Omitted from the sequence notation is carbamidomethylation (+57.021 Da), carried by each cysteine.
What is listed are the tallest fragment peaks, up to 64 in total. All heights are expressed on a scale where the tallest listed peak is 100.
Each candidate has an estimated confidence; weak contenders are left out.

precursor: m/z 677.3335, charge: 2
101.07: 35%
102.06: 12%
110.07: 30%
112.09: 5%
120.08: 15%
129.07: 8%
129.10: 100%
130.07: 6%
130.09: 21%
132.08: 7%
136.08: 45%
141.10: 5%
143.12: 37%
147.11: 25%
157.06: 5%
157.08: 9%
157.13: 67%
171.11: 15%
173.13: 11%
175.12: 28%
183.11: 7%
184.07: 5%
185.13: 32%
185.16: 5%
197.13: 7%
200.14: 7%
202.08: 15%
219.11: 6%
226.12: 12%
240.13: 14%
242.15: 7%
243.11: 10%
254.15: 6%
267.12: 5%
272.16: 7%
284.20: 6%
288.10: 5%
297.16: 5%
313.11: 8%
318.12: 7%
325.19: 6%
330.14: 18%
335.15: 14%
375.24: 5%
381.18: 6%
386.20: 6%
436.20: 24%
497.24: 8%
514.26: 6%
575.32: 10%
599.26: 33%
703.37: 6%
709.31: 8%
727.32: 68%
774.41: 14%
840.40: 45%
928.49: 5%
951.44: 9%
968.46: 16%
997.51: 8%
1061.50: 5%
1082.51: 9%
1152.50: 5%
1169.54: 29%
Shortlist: {"ALSNQIQYTCR": "confident, 99%"}
Monoisotopic mass: 1352.6507 Da | Mass error: +1.3 ppm | Matched intensity: 55% | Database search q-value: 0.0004 | From protein: Ring-infected erythrocyte surface antigen (PF3D7_1149200, Q8IHN1) | Position in protein: 284-294 | Organism: Plasmodium falciparum | Order not shown by the fragments: A1-L2
Fragment ions:
| m/z | ion |
|---|---|
| 175.12 | y1 |
| 335.15 | y2 |
| 436.20 | y3 |
| 599.26 | y4 |
| 727.32 | y5 |
| 840.40 | y6 |
| 968.46 | y7 |
| 1082.51 | y8 |
| 1169.54 | y9 |
| 185.13 | b2 |
| 272.16 | b3 |
| 386.20 | b4 |
| 514.26 | b5 |
| 318.12 | y2-NH3 |
| 709.31 | y5-H2O |
| 951.44 | y7-NH3 |
| 1152.50 | y9-NH3 |
| 254.15 | b3-H2O |
| 497.24 | b5-NH3 |
| 157.13 | a2 |
| 184.07 | internal SN-H2O |
| 202.08 | internal SN |
| 242.15 | internal QI |
| 243.11 | internal NQ |
| 330.14 | internal SNQ |
| 101.07 | immonium Q |
| 112.09 | immonium R-NH3 |
| 136.08 | immonium Y |

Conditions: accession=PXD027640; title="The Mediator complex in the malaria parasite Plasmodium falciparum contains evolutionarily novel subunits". Sampled organism(s): Plasmodium falciparum 3D7. Digest: trypsin. Instrument for these spectra: Q Exactive.